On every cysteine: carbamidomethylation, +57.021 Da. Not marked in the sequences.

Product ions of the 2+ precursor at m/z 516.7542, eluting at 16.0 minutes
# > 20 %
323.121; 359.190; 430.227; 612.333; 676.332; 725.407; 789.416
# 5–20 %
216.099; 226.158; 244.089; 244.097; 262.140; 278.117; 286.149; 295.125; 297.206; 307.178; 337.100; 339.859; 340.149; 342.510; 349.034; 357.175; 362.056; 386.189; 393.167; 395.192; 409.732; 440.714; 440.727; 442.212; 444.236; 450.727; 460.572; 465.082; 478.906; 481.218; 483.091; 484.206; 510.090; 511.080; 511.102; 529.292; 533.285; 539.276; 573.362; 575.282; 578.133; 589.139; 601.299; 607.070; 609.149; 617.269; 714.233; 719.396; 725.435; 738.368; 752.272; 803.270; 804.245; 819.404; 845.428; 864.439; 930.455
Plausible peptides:
1. NEIM[Oxidation]VAPDK, probability 99%
PTMs: oxidation on M4
Elemental formula: C43H73N11O16S
Error: -1.8 ppm
Bond coverage: 6 of 8
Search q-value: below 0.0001
Protein: Dynein light chain roadblock-type 1 (DYNLRB1, Q3T140)
Residues: 76-84
Species: Bos taurus
Precursor neutral mass: 1031.494 Da
Order not shown by the fragments: N1-E2, D8-K9
Ions assigned: 216.099 = a2 | 244.089 = b2 | 262.140 = y2 | 340.149 = b3-NH3 | 357.175 = b3 | 359.190 = y3 | 430.227 = y4 | 450.727 = y8-H2O^2+ | 529.292 = y5 | 539.276 = b5-CH4SO | 612.333 = y6-CH4SO | 676.332 = y6 | 789.416 = y7

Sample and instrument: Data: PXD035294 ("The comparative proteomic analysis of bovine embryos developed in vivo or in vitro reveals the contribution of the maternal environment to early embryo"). Sample species: Bos taurus. Sample conditions: material: pool of 4 embryos; time: 8-12 cell stage. Cleaved with trypsin. Instrument | timsTOF.